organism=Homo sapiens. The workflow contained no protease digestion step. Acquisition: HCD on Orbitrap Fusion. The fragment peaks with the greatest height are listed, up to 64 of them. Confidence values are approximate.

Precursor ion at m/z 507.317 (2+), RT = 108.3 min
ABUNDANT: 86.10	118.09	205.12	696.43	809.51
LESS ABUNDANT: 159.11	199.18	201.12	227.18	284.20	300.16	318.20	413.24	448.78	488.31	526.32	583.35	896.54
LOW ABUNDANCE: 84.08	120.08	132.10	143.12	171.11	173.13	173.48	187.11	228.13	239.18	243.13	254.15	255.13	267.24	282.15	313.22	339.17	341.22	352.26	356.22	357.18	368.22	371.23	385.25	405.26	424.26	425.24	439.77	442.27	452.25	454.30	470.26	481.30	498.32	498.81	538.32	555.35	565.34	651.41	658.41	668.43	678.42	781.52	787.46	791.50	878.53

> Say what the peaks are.
118.09 y1, 205.12 y2, 318.20 y3, 488.31 y5, 658.41 y7, 787.46 y8, 227.18 b2, 356.22 b3, 413.24 b4, 526.32 b5, 583.35 b6, 696.43 b7, 809.51 b8, 896.54 b9, 187.11 y2-18, 565.34 b6-18, 678.42 b7-18, 791.50 b8-18, 878.53 b9-18, 199.18 a2, 385.25 a4, 555.35 a6, 668.43 a7, 781.52 a8, 143.12 int(GI-28), 171.11 int(GI), 173.13 int(LS-28), 201.12 int(LS), 228.13 int(GIG), 243.13 int(LE), 282.15 int(LEG-18), 284.20 int(IGI), 300.16 int(LEG), 341.22 int(GIGI), 357.18 int(EGIG), 371.23 int(GILS), 86.10 immonium L/I

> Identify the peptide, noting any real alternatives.
ILEGIGILSV
Assignment confidence: 0.99
Also possible: none found